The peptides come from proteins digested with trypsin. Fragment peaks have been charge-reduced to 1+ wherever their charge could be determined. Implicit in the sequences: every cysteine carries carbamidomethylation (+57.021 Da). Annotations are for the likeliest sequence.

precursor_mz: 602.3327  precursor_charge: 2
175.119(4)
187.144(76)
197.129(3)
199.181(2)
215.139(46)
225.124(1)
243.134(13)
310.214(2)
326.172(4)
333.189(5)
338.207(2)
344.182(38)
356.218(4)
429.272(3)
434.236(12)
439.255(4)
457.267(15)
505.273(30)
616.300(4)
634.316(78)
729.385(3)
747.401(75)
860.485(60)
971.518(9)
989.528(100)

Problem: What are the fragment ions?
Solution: 175.119 [y1 +R] | 333.189 [y3 +SA] | 434.236 [y4 +T] | 505.273 [y5 +A] | 634.316 [y6 +E] | 747.401 [y7 +I] | 860.485 [y8 +L] | 989.528 [y9 +E] | 215.139 [b2 +TL] | 344.182 [b3 +E] | 457.267 [b4 +L] | 616.300 [y6-H2O] | 729.385 [y7-H2O] | 971.518 [y9-H2O] | 197.129 [b2-H2O] | 326.172 [b3-H2O] | 439.255 [b4-H2O] | 187.144 [a2] | 429.272 [a4] | 225.124 [int(LE-H2O)] | 243.134 [int(LE)] | 338.207 [int(LEL-H2O)] | 356.218 [int(LEL)]

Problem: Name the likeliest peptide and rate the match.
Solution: TLELIEATSAR
Probability: 99%

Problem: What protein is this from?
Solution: DNA ligase (LOC113494405, A0A7E5VJR0, Trichoplusia ni), residues 268 to 278.

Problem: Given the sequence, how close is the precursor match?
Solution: The mass error is +0.1 ppm, as the calculated m/z is 602.3326.